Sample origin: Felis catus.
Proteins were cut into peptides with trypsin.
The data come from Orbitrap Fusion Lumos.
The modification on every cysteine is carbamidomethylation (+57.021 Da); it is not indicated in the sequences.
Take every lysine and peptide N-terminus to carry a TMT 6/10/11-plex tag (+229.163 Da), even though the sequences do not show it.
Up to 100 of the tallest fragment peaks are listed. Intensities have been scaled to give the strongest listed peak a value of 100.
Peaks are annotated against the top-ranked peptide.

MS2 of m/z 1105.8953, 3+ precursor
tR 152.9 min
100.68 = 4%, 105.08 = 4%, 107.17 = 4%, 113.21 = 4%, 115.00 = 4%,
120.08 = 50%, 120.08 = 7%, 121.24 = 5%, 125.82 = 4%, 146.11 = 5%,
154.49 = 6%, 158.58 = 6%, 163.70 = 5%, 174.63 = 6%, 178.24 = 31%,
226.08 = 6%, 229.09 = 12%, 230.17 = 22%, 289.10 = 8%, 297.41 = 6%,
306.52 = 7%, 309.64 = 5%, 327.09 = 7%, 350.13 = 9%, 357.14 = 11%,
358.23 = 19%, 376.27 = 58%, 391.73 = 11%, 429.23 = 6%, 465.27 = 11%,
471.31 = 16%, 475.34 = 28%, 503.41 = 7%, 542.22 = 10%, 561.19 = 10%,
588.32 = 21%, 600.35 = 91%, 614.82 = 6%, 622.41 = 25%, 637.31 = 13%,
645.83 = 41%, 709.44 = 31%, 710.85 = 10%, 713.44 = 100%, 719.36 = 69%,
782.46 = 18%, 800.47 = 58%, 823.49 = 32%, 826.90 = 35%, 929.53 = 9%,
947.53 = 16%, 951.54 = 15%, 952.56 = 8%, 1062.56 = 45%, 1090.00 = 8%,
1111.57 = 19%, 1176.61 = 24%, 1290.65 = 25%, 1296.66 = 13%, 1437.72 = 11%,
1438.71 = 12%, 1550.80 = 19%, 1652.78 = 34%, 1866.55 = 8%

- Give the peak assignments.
  b4 (713.44), b3 (600.35), b5 (800.47), y1 (376.27), imm. F (120.08), b7 (1062.56), y13 2+ (826.90), y13 (1652.78), y5 (823.49), y4 (709.44), y2 (475.34), y3 (622.41), b9 (1290.65), b8 (1176.61), intact tag (230.17), b1 (358.23), b11 (1550.80), y7 (1111.57), b5-H2O (782.46), b2 (471.31), b6 (947.53), y6 (951.54), y9 (1296.66), b10 isotope (1438.71), int(NN) (229.09), b10 (1437.72), int(PSGD) (357.14), int(PSGDGQ) (542.22), b6-H2O (929.53), int(SFD) (350.13), int(QC) (289.10)

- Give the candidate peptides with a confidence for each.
  QLEISFDNNFLIPSGDGQCQNSFVK [99%]

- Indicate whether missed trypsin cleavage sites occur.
  The peptide contains none.

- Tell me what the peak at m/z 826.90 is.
  m/z 826.90 is assigned as y13 2+, that is, the last 13 residues (PSGDGQCQNSFVK), charge 2+.

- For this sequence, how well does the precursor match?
  The error is -0.2 ppm, given a calculated m/z of 1105.8955.

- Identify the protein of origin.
  Cubilin (CUBN, A0ABI7YTC7), residues 2839 to 2863.